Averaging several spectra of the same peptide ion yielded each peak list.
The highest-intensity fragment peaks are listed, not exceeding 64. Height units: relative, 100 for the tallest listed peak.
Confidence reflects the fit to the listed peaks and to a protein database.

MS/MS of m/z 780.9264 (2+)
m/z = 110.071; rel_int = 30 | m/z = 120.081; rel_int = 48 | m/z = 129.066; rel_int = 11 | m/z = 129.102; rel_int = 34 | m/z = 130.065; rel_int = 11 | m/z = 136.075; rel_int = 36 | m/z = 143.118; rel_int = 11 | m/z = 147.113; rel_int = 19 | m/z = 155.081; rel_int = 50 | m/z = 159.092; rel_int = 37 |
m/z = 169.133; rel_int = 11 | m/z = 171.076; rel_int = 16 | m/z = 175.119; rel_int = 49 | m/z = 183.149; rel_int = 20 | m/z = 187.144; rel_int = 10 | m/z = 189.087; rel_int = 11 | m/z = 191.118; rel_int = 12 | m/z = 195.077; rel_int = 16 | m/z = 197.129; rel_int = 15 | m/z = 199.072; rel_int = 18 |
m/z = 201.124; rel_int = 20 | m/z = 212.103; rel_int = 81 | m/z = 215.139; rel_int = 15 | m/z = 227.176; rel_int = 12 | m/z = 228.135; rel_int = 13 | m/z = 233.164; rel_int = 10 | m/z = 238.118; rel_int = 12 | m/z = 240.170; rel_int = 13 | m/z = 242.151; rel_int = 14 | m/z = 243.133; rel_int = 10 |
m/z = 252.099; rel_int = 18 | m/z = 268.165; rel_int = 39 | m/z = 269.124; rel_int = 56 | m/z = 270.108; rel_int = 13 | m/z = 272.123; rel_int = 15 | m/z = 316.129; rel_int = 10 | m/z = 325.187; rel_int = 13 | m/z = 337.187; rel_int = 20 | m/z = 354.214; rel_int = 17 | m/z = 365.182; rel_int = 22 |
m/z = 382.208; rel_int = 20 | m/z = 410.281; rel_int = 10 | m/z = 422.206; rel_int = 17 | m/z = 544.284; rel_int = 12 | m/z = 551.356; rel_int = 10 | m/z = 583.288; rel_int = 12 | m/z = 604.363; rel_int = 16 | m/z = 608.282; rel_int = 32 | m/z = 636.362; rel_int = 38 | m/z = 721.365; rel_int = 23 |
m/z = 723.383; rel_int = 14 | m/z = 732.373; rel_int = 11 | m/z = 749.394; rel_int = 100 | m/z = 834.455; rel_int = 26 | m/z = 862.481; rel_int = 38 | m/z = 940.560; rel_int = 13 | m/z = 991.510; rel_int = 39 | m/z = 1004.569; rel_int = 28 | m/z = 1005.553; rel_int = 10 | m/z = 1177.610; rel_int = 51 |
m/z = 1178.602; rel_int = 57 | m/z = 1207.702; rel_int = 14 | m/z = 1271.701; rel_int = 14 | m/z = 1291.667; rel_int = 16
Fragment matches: y1 +K at 147.113; y3 +M(+15.99)Q at 422.206; y4 +W at 608.282; y5 +L at 721.365; y6 +L at 834.455; y8 +GL at 1004.569; y11 +PGL at 1271.701; y11^2+ at 636.362; b2 +TS at 189.087; y1-H2O at 129.102; y4-CH4SO at 544.284; y8-CH4SO at 940.560; y11-CH4SO at 1207.702; y11-CH4SO^2+ at 604.363; b2-H2O at 171.076; b3-H2O at 272.123; immonium W at 159.092
Interpretation: TSTPGLGLLLWM(+15.99)QK, almost certain, 99%
PTMs: oxidation on M12 | Elemental formula: C71H117N17O20S | Monoisotopic mass: 1559.8382 Da | Protein: Thiamine-binding periplasmic protein (thiB, P31550) | Location: 160-173

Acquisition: organism=Escherichia coli. Fragmentation by HCD.